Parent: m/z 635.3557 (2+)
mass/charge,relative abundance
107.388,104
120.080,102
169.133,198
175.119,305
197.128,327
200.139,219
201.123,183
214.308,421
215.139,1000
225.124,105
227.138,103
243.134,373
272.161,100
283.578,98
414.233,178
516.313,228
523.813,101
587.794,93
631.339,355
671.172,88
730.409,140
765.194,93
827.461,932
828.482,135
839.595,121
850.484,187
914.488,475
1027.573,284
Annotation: 169.133 = internal PV-CO, 175.119 = y1, 197.128 = internal PV, 201.123 = internal LS, 215.139 = a2, 225.124 = b2-H2O, 243.134 = b2, 414.233 = y7++, 516.313 = y4, 631.339 = y5, 730.409 = y6, 827.461 = y7, 914.488 = y8, 1027.573 = y9
ID: EILSPVDIIDR
Reliability: 0.99
Alternative assignments: n/a
Modified residues: none | Molecular formula: C56H96N14O19 | Mass error: -0.6 ppm | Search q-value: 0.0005 | Taxon: Mus musculus

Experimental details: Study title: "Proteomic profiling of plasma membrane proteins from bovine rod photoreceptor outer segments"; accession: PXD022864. Species listed for the study: Bos taurus and Mus musculus. Conditions of this sample: material: retina serial section; section number: 5. Proteolysis: trypsin. Fragment spectra were generated by HCD and measured on Q Exactive HF.